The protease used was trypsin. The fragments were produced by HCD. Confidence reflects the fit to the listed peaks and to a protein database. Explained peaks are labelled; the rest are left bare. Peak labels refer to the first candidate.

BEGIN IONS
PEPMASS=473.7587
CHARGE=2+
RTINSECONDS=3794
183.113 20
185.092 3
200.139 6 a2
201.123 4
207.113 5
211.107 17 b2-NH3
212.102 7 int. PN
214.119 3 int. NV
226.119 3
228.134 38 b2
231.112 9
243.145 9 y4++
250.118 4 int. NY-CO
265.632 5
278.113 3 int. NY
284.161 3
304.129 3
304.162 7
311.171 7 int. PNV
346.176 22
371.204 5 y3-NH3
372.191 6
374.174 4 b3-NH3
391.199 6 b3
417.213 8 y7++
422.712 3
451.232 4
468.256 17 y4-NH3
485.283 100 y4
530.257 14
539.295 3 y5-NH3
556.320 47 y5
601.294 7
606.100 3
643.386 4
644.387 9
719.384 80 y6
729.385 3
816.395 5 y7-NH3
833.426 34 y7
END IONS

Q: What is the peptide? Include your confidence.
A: LNYAPNVR - 99%

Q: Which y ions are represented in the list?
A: y4, y5, y6 and y7.

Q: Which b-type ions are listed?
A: b2 and b3.